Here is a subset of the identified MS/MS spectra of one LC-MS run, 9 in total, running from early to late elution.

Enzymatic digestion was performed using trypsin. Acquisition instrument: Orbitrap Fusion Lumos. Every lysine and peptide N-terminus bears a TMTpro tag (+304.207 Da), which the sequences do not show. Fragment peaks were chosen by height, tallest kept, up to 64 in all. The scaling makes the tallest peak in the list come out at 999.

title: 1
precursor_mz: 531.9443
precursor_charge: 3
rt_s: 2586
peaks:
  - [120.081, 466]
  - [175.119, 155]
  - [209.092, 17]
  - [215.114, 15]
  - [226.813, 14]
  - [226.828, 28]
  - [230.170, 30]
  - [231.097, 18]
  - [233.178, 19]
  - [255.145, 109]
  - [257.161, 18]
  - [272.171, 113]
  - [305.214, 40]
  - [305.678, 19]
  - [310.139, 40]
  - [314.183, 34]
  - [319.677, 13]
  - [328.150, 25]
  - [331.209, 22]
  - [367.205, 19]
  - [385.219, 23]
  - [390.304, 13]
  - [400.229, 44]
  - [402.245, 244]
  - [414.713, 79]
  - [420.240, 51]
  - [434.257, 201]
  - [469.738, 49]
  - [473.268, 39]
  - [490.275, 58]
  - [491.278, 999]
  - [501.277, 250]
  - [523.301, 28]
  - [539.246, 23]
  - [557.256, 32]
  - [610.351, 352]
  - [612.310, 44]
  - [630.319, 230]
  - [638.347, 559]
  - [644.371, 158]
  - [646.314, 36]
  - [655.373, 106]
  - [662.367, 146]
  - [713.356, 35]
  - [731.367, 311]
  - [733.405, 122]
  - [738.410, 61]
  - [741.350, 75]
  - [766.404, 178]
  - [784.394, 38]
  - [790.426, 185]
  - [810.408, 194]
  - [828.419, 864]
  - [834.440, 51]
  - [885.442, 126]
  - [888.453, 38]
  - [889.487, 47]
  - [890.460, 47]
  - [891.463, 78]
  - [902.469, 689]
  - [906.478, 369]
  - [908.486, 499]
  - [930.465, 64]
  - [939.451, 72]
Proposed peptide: EGFQPTETQPR
Match confidence: secure, 99%
Chemical formula: C63[13C]7H109N17[15N]2O23
Interpreted peaks: 120.081 immonium F | 175.119 y1+ | 231.097 internal TE | 255.145 y2-NH3+ | 272.171 y2+ | 305.214 tag ion | 310.139 internal PTE-H2O | 328.150 internal PTE | 400.229 y3+ | 414.713 y7++ | 434.257 b1+ | 469.738 y8-H2O++ | 473.268 b2-H2O+ | 491.278 b2+ | 501.277 y4+ | 557.256 internal PTETQ | 610.351 a3+ | 612.310 y5-H2O+ | 630.319 y5+ | 638.347 b3+ | 713.356 y6-H2O+ | 731.367 y6+ | 738.410 a4+ | 766.404 b4+ | 810.408 y7-H2O+ | 828.419 y7+ | 939.451 y8-NH3+

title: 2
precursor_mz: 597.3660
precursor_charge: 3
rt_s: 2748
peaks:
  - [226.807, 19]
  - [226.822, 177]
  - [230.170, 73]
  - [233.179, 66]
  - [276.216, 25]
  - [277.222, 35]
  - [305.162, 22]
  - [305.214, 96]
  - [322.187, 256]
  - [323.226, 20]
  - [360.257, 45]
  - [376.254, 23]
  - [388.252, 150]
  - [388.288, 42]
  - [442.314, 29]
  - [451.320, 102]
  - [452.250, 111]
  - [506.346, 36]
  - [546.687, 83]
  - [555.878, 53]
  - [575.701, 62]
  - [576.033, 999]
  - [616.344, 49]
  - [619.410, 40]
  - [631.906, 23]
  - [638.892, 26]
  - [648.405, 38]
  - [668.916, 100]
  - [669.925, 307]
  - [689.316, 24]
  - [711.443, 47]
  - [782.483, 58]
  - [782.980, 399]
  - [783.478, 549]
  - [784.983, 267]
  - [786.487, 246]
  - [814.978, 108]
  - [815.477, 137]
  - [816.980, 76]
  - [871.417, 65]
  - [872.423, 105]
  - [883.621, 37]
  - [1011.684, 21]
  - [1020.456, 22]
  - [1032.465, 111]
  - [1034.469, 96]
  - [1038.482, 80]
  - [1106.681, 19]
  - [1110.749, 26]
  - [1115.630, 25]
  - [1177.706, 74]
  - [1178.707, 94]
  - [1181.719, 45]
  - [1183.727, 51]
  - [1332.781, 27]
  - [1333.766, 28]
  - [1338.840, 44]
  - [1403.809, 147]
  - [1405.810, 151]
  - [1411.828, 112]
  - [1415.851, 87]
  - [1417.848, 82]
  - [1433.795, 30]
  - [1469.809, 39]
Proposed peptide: M(ox)PMVQKK
Match confidence: probable, 90%
Chemical formula: C61[13C]21H143N13[15N]6O19S2
Interpreted peaks: 305.214 tag ion | 442.314 y2++ | 451.320 y1+ | 452.250 b1+ | 506.346 y3++ | 555.878 y4++ | 576.033 precursor-CH4SO+++ | 616.344 b3-CH4SO+ | 669.925 y6++ | 883.621 y2+ | 1011.684 y3+ | 1110.749 y4+ | 1338.840 y6+

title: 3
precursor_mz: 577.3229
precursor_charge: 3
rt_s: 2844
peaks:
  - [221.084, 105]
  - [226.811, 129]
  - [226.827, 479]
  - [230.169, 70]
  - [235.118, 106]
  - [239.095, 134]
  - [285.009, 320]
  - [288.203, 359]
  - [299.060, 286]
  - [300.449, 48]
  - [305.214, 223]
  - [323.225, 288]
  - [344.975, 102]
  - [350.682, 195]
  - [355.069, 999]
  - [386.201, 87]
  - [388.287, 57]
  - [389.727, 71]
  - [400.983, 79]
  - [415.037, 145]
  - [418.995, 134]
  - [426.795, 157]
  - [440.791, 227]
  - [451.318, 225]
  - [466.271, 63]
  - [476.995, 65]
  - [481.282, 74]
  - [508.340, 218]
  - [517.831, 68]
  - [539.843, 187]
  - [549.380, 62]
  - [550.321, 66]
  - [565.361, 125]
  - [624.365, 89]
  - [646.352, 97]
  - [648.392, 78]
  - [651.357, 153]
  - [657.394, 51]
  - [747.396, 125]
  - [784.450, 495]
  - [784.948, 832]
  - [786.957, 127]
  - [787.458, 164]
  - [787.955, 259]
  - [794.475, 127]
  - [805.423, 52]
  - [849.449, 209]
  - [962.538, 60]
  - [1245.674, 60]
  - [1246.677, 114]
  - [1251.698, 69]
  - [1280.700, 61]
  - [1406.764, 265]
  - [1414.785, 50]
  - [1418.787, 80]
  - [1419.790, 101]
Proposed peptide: ATFIGHSM(ox)GGK
Match confidence: probable, 90%
Chemical formula: C64[13C]14H126N16[15N]4O21S
Interpreted peaks: 305.214 tag ion | 451.318 y1+ | 466.271 b6++ | 508.340 y2+ | 565.361 y3+ | 624.365 b3+ | 794.475 b5+

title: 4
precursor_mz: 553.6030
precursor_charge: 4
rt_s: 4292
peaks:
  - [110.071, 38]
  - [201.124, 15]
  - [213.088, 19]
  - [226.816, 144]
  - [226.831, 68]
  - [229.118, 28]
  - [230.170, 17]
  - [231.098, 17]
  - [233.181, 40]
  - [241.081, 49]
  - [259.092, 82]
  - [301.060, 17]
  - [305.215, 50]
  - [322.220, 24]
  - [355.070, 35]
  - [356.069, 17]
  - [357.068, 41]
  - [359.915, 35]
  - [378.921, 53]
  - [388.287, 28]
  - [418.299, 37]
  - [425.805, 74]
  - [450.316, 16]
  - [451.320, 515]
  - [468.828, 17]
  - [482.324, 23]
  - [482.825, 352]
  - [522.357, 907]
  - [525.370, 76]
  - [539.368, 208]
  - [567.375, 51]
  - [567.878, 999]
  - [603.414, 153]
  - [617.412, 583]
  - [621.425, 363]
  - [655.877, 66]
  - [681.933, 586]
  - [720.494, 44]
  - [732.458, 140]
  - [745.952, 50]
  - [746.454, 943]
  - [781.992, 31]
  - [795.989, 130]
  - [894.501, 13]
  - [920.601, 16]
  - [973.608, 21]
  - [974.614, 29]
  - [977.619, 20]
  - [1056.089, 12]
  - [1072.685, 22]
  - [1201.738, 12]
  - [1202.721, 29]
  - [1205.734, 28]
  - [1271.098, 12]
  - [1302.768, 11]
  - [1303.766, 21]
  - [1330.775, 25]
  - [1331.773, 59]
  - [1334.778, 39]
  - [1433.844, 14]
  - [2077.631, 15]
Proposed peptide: LKNLGVEEVVAK
Match confidence: secure, 99%
Chemical formula: C82[13C]21H178N18[15N]6O27
Interpreted peaks: 201.124 internal VE-CO | 229.118 internal VE | 231.098 internal EE-CO | 241.081 internal EE-H2O | 259.092 internal EE | 305.215 tag ion | 418.299 b1+ | 425.805 b2++ | 451.320 y1+ | 482.825 b3++ | 522.357 y2+ | 539.368 b4++ | 567.878 b5++ | 603.414 y3-H2O+ | 617.412 b6++ | 621.425 y3+ | 681.933 b7++ | 720.494 y4+ | 746.454 b8++ | 795.989 b9++

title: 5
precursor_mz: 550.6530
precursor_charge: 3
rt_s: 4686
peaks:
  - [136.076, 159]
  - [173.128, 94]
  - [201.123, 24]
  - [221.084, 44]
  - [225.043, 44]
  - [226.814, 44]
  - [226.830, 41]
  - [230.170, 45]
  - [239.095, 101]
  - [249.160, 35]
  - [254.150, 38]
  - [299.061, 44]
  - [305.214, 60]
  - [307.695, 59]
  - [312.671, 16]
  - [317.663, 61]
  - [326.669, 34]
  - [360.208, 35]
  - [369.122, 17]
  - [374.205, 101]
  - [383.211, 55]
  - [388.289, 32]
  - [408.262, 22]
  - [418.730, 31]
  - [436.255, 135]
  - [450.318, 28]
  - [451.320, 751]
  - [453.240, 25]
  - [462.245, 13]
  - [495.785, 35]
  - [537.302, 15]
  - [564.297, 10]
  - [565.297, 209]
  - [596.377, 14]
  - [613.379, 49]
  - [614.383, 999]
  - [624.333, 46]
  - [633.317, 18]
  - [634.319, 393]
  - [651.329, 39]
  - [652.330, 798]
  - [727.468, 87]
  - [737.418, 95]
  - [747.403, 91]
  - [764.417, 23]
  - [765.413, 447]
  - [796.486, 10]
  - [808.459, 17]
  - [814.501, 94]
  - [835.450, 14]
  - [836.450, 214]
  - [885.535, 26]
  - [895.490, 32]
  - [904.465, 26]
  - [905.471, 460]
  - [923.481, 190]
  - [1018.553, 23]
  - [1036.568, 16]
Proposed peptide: MESLASLYK
Match confidence: secure, 99%
Chemical formula: C62[13C]14H126N12[15N]4O21S
Interpreted peaks: 136.076 immonium Y | 173.128 internal SL-CO | 201.123 internal SL | 305.214 tag ion | 307.695 y2++ | 408.262 a1+ | 436.255 b1+ | 451.320 y1+ | 537.302 a2+ | 565.297 b2+ | 596.377 y2-H2O+ | 614.383 y2+ | 624.333 a3+ | 634.319 b3-H2O+ | 652.330 b3+ | 727.468 y3+ | 737.418 a4+ | 747.403 b4-H2O+ | 765.413 b4+ | 796.486 y4-H2O+ | 808.459 a5+ | 814.501 y4+ | 836.450 b5+ | 885.535 y5+ | 895.490 a6+ | 905.471 b6-H2O+ | 923.481 b6+ | 1018.553 b7-H2O+ | 1036.568 b7+

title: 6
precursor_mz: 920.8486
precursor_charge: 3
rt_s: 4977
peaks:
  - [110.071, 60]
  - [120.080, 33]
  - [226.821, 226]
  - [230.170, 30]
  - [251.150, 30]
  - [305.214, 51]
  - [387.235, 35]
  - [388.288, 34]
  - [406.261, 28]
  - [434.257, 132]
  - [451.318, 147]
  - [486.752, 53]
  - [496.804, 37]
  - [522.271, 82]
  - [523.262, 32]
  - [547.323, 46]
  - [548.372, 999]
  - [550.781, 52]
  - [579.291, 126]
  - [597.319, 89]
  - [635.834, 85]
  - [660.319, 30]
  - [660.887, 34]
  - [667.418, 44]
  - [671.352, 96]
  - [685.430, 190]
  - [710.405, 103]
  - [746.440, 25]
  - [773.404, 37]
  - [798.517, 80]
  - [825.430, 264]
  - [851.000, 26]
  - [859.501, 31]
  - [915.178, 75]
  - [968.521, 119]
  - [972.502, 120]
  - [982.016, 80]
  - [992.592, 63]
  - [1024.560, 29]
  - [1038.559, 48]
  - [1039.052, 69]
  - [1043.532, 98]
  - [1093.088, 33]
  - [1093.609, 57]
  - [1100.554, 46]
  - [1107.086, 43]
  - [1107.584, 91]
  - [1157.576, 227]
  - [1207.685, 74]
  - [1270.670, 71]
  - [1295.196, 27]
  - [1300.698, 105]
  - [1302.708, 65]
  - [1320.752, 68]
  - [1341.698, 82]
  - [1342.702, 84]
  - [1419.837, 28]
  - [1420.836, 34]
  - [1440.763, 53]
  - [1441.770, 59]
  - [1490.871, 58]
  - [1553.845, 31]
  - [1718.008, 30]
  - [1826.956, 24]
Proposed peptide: EYLDFAGGIAVLNTGHLHPK
Match confidence: secure, 99%
Chemical formula: C115[13C]14H200N28[15N]4O34
Interpreted peaks: 110.071 immonium H | 120.080 immonium F | 251.150 internal HL | 305.214 tag ion | 406.261 a1+ | 434.257 b1+ | 451.318 y1+ | 496.804 y6++ | 547.323 y7++ | 548.372 y2+ | 597.319 b2+ | 660.887 y9++ | 667.418 y3-H2O+ | 685.430 y3+ | 710.405 b3+ | 798.517 y4+ | 825.430 b4+ | 851.000 y14-NH3++ | 859.501 y14++ | 915.178 precursor-NH3+++ | 972.502 b5+ | 982.016 b16++ | 992.592 y6+ | 1038.559 b17++ | 1039.052 b17++ M+1 | 1043.532 b6+ | 1100.554 b7+ | 1107.086 b18++ | 1107.584 b18++ M+1 | 1157.576 b8+ | 1207.685 y8+ | 1270.670 b9+ | 1341.698 b10+ | 1342.702 b10+ M+1 | 1419.837 y10+ | 1420.836 y10+ M+1 | 1440.763 b11+ | 1441.770 b11+ M+1 | 1490.871 y11+ | 1553.845 b12+ | 1718.008 y14+

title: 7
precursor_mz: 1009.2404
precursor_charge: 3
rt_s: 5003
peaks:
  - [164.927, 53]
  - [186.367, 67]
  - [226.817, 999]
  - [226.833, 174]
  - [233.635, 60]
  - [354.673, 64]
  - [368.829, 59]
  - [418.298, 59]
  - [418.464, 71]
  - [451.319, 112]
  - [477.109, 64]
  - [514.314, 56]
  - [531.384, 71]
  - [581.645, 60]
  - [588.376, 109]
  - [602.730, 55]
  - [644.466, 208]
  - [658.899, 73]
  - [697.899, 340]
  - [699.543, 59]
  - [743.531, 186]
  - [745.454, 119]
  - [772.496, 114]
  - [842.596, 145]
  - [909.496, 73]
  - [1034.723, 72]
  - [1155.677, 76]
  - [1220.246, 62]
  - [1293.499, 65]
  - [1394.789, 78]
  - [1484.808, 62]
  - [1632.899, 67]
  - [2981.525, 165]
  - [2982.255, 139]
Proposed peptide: LLIVVTSTQGEGEPPEEAVALHK
Match confidence: probable, 90%
Chemical formula: C123[13C]14H227N29[15N]4O42
Interpreted peaks: 418.298 b1+ | 451.319 y1+ | 531.384 b2+ | 588.376 y2+ | 644.466 b3+ | 697.899 y10++ | 743.531 b4+ | 772.496 y4+ | 842.596 b5+ | 1394.789 y10+

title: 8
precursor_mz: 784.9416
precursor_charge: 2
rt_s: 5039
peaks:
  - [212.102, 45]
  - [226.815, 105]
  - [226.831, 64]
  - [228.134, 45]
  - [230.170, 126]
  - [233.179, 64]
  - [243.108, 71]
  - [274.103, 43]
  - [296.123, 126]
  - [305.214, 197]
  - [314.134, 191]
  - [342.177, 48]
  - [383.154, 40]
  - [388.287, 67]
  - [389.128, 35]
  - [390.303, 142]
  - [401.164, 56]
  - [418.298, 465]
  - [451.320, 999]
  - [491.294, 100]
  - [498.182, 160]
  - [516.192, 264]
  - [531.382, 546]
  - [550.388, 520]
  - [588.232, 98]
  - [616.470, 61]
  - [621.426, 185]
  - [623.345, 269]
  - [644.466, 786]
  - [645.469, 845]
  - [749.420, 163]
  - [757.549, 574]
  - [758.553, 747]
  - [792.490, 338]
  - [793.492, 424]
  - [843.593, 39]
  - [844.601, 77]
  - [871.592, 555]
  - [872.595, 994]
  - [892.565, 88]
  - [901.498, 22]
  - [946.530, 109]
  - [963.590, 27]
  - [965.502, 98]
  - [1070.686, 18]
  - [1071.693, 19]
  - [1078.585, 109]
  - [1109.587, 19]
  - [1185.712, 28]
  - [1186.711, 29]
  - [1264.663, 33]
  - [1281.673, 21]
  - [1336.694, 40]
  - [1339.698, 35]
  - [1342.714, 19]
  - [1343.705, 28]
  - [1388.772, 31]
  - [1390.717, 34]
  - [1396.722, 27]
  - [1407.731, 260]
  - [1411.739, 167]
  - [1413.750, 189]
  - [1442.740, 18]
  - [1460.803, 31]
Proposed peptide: WIGIGDYTIRA
Match confidence: probable, 90%
Chemical formula: C67[13C]7H114N16[15N]2O19
Interpreted peaks: 305.214 tag ion | 491.294 b1+ | 623.345 y5+ | 946.530 b6+ | 965.502 y9+ | 1078.585 y10+ | 1109.587 b7+
Further peaks fit a co-eluting peptide: ILLINPTDSDAVGNAVK (3+, m/z 783.46): 451.320 y1+ | 531.382 b2+ | 550.388 y2+ | 621.426 y3+ | 644.466 b3+ | 757.549 b4+ | 792.490 y5+ | 871.592 b5+

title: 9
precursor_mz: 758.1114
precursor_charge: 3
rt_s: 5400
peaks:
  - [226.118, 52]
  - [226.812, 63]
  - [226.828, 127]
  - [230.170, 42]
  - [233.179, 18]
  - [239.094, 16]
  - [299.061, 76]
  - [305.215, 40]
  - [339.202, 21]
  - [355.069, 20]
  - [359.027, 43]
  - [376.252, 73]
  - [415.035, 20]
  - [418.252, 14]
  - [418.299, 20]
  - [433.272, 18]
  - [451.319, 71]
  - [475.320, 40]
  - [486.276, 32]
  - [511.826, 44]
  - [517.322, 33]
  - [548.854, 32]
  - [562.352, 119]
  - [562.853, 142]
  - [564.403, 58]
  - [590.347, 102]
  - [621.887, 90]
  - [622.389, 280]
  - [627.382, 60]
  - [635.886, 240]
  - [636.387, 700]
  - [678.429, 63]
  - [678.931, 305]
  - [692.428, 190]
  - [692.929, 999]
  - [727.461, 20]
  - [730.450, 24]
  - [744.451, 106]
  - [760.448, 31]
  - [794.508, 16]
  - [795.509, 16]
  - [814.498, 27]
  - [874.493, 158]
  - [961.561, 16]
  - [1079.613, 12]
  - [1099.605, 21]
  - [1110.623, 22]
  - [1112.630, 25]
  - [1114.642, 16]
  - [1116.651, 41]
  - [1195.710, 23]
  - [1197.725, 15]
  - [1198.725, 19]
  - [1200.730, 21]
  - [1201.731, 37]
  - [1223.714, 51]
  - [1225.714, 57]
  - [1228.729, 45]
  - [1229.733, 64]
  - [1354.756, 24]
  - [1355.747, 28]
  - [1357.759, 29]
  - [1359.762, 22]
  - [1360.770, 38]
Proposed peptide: QVDINPQIVFSYIK
Match confidence: probable, 90%
Chemical formula: C94[13C]14H172N20[15N]4O28
Interpreted peaks: 305.215 tag ion | 433.272 b1+ | 451.319 y1+ | 564.403 y2+ | 727.461 y3+ | 760.448 b4+ | 814.498 y4+ | 874.493 b5+ | 961.561 y5+ | 1099.605 b7+